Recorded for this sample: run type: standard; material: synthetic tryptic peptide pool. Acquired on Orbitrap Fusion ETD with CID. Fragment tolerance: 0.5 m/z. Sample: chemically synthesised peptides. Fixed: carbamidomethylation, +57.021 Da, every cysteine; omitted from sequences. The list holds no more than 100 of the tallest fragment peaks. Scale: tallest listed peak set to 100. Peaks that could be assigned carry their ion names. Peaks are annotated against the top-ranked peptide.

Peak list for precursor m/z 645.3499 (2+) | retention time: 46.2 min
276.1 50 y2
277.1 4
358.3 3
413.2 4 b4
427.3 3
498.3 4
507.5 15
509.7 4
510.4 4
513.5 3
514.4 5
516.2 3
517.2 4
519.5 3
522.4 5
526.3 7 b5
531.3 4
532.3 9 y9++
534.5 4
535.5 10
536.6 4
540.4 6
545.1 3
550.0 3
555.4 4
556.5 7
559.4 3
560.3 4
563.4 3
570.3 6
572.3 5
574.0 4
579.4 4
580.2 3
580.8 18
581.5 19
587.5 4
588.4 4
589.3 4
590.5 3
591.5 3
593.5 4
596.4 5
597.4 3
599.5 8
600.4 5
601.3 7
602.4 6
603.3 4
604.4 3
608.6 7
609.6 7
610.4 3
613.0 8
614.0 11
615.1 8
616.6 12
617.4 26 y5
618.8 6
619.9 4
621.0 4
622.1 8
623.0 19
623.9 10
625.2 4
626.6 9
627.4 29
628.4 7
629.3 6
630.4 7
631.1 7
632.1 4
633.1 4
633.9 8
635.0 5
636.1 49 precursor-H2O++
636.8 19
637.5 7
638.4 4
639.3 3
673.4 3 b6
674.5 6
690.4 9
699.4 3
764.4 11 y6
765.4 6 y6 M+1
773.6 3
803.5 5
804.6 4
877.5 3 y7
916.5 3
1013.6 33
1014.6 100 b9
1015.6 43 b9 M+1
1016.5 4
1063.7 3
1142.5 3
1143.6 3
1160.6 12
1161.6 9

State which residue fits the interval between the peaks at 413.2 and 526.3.
The spacing comes out at 113.1. That corresponds to leucine or isoleucine (L/I), residue mass 113.1.

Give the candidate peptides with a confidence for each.
ILDAIFKNVPC
ID confidence: very high, 98%
Other possibilities: -

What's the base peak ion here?
The m/z 1014.6 peak is b9, meaning the first 9 residues (ILDAIFKNV), charge 1+.

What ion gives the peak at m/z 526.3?
Ion b5 is the peak at m/z 526.3: the first 5 residues (ILDAI), charge 1+.